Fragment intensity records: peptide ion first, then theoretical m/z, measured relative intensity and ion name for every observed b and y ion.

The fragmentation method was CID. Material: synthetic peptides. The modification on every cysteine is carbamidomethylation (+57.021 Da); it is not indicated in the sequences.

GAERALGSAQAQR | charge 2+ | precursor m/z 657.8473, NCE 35
258.108 28 b3
303.178 48 y2
328.180 7 b7++
359.186 3 y7++
374.215 124 y3
407.214 11 b9++
414.210 275 b4
415.728 10 y8++
451.246 27 y9++
471.244 60 b10++
485.247 141 b5
502.273 96 y4
506.762 73 b11++
529.297 999 y10++
570.791 68 b12++
573.310 169 y5
593.818 77 y11++
598.331 225 b6
629.337 54 y12++
660.342 8 y6
717.364 888 y7
742.384 100 b8
813.421 194 b9
830.448 571 y8
901.485 737 y9
941.480 372 b10
1012.517 299 b11
1140.576 424 b12
1186.629 9 y11

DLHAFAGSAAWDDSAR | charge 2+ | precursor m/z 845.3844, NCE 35
246.156 3 y2
333.188 91 y3
366.177 262 b3
400.190 7 b8++
435.709 1 b9++
437.214 266 b4
446.201 1 y8++
448.215 124 y4
471.227 11 b10++
489.717 3 y9++
518.228 4 y10++
553.747 5 y11++
563.242 122 y5
564.267 20 b11++
584.283 284 b5
627.281 60 y12++
655.320 472 b6
662.799 5 y13++
679.294 6 b13++
712.341 140 b7
722.810 116 b14++
731.329 491 y14++
749.321 241 y6
758.329 7 b15++
787.871 220 y15++
799.373 118 b8
820.358 242 y7
870.410 115 b9
891.396 245 y8
941.448 222 b10
978.428 240 y9
1035.449 999 y10
1106.486 750 y11
1127.527 87 b11
1242.554 98 b12
1253.555 728 y12
1324.592 500 y13
1357.581 87 b13
1444.613 8 b14
1461.651 7 y14
1515.650 23 b15

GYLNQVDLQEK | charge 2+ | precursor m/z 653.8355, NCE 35
221.092 133 b2
276.155 125 y2
316.666 7 y5++
334.176 172 b3
366.200 1 y6++
404.214 227 y3
430.230 16 y7++
448.219 86 b4
487.251 111 y8++
517.298 262 y4
543.793 738 y9++
576.278 251 b5
625.325 31 y10++
632.325 999 y5
675.346 176 b6
731.393 811 y6
790.373 119 b7
859.452 375 y7
903.457 201 b8
973.495 783 y8
1031.516 154 b9
1086.579 115 y9
1160.558 92 b10

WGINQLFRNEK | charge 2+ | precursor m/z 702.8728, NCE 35
244.108 27 b2
276.155 20 y2
347.188 6 y5++
357.192 14 b3
390.198 33 y3
403.730 8 y6++
471.235 46 b4
508.277 27 b8++
524.780 48 y8++
546.299 69 y4
565.299 51 b9++
581.322 70 y9++
599.294 32 b5
609.833 45 y10++
629.820 64 b10++
693.368 999 y5
712.378 12 b6
806.452 54 y6
859.446 17 b7
934.510 35 y7
1015.547 108 b8
1048.553 51 y8
1129.590 34 b9
1161.637 19 y9
1218.659 8 y10
1258.633 66 b10

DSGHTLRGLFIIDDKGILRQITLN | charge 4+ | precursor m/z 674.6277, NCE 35
199.077 7 b4++
203.066 6 b2
246.145 40 y2
249.601 6 b5++
256.465 3 b7+++
260.088 4 b3
275.472 1 b8+++
306.143 3 b6++
313.167 10 b9+++
347.193 33 y3
362.189 9 b10+++
372.722 7 y6++
384.193 48 b7++
397.147 89 b4
412.704 67 b8++
424.254 10 y11+++
429.264 29 y7++
437.579 43 b12+++
460.277 67 y4
469.246 150 b9++
475.921 26 b13+++
485.806 52 y8++
498.194 95 b5
500.291 32 y13+++
514.263 39 b14+++
514.317 39 y9++
537.986 28 y14+++
542.780 413 b10++
556.962 26 b15+++
575.969 77 b16+++
578.364 137 y10++
588.335 187 y5
599.322 459 b11++
611.278 98 b6
613.664 628 b17+++
635.878 703 y11++
643.710 86 y17+++
651.358 89 b18+++
655.864 210 b12++
693.391 57 y12++
695.744 53 y18+++
703.392 135 b19+++
713.378 999 b13++
733.439 89 y19+++
744.436 117 y6
746.078 112 b20+++
749.933 104 y13++
767.379 463 b7
770.891 296 b14++
806.475 293 y14++
812.808 552 y21+++
824.401 52 b8
834.939 241 b15++
857.520 174 y7
860.826 46 y23+++
863.450 102 b16++
880.009 226 y15++
919.992 51 b17++
936.551 86 y16++
937.485 146 b9
965.062 51 y17++
970.604 39 y8
976.534 33 b18++
1027.626 140 y9
1054.584 31 b19++
1084.553 139 b10
1099.655 3 y19++
1118.614 26 b20++
1155.721 5 y10
1175.156 3 b21++
1197.637 81 b11
1218.708 11 y21++
1225.679 14 b22++
1270.748 1 y11
1290.735 1 y23++
1310.722 28 b12
1385.775 1 y12
1425.749 21 b13
1498.859 1 y13
1540.775 13 b14
1668.870 1 b15
1725.892 1 b16

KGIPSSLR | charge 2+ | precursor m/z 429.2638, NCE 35
175.119 22 y1
186.124 27 b2
280.164 31 y5++
285.666 1 b6++
288.203 4 y2
299.208 201 b3
336.706 21 y6++
342.208 2 b7++
365.216 1 y7++
375.235 8 y3
396.261 11 b4
462.267 28 y4
483.293 6 b5
559.320 999 y5
570.325 5 b6
672.404 71 y6
683.409 30 b7
729.425 542 y7

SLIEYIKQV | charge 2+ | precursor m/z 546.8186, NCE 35
201.123 157 b2
244.166 19 y4++
246.145 273 y2
314.207 105 b3
374.240 265 y3
390.219 19 y6++
424.250 40 b7++
443.250 999 b4
446.761 189 y7++
487.324 288 y4
488.279 651 b8++
503.303 43 y8++
606.313 94 b5
650.387 134 y5
719.397 338 b6
779.430 197 y6
847.492 190 b7
892.514 149 y7
975.551 321 b8

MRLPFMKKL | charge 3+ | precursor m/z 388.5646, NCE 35
132.102 143 y1
201.120 83 b3++
249.646 187 b4++
260.170 533 y4++
260.197 533 y2
288.149 134 b2
323.181 178 b5++
333.704 20 y5++
382.230 369 y6++
388.292 15 y3
388.701 10 b6++
401.233 549 b3
438.772 78 y7++
452.748 61 b7++
498.286 43 b4
516.796 999 b8++
516.823 999 y8++
519.332 472 y4
645.354 327 b5
666.401 92 y5
763.453 21 y6
776.395 95 b6
876.538 1 y7
904.490 110 b7

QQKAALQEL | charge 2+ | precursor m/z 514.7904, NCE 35
257.124 96 b2
261.145 363 y2
264.150 1 b5++
384.722 116 b7++
385.219 116 b3
386.732 6 y7++
389.203 774 y3
449.243 999 b8++
450.761 24 y8++
456.257 89 b4
502.287 331 y4
527.294 65 b5
573.324 135 y5
640.378 178 b6
644.361 129 y6
768.436 321 b7
772.456 400 y7
897.479 43 b8
900.515 13 y8

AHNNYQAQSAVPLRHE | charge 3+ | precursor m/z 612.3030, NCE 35
209.103 48 b2
219.098 2 b4++
221.114 3 y3++
285.119 19 y2
300.630 7 b5++
323.146 14 b3
326.182 195 y5++
364.659 6 b6++
375.716 43 y6++
400.178 25 b7++
411.235 15 y7++
437.189 14 b4
441.220 26 y3
454.751 35 y8++
464.207 63 b8++
507.723 94 b9++
518.780 29 y9++
543.242 126 b10++
554.299 63 y10++
554.305 63 y4
592.776 115 b11++
618.328 2 y11++
641.302 9 b12++
651.357 999 y5
697.844 5 b13++
699.860 26 y12++
728.311 87 b6
750.426 155 y6
756.881 78 y13++
775.895 46 b14++
799.348 66 b7
813.903 530 y14++
821.463 68 y7
844.424 138 b15++
882.432 5 y15++
908.495 111 y8
927.407 35 b8
1014.439 12 b9
1036.553 7 y9
1085.476 78 b10
1107.591 10 y10
1184.544 68 b11